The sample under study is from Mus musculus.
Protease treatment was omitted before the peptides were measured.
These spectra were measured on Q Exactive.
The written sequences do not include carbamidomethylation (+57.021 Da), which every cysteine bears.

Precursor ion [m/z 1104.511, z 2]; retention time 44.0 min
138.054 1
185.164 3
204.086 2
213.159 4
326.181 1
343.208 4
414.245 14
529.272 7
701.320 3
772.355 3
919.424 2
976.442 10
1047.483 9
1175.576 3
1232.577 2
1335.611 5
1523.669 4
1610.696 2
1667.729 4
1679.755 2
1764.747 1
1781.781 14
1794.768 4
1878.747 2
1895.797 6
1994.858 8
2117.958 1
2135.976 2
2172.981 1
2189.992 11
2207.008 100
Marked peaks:
343.208,y3
414.245,y4
529.272,y5
701.320,y7
772.355,y8
919.424,y9
976.442,y10
1047.483,y11
1175.576,y12
1335.611,y13
1523.669,y15
1610.696,y16
1667.729,y17
1781.781,y18
213.159,b2
1232.577,b12
1679.755,b17
1794.768,b18
326.181,y3-NH3
1764.747,y18-NH3
185.164,a2
What it could be:
  LVVDNGSGMCKAGFAGDDAPRA (99%)
Modified residues: only the fixed ones | Formula: C91H146N28O32S2 | Theoretical neutral mass: 2207.0099 Da | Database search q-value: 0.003 | Organism: Mus musculus | Order not fixed by the main ion series: L1-V2, V3-D4, G8-M9, G16-D17, P20-A22